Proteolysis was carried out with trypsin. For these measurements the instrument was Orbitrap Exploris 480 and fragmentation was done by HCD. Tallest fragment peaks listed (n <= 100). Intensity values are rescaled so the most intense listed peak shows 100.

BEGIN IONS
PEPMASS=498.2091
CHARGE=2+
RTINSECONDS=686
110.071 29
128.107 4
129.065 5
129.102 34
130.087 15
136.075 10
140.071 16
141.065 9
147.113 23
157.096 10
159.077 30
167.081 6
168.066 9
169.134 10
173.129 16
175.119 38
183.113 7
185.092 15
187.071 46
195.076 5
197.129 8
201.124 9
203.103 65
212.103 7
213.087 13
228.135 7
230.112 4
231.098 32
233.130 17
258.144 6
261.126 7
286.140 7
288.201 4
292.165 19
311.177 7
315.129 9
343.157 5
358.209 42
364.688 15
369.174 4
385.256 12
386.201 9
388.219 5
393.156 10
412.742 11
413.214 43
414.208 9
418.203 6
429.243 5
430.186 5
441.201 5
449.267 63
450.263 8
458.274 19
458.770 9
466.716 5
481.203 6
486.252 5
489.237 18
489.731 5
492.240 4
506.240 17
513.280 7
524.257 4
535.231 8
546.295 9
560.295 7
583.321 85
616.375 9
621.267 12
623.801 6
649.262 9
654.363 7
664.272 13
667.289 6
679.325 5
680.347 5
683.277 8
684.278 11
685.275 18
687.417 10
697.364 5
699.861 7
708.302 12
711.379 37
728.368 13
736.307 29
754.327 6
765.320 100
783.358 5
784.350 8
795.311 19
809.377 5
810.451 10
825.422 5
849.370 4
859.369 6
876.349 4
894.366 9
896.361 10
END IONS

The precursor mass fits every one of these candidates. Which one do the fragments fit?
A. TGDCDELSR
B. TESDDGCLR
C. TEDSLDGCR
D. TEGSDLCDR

The answer is D.

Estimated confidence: almost certain, 99%
Explained peaks:
- y1, 175.119
- y3, 393.156
- y4, 506.240
- y5, 621.267
- y6, 708.302
- y7, 765.320
- y8, 894.366
- b2, 231.098
- y8-H2O, 876.349
- b2-H2O, 213.087
- a2, 203.103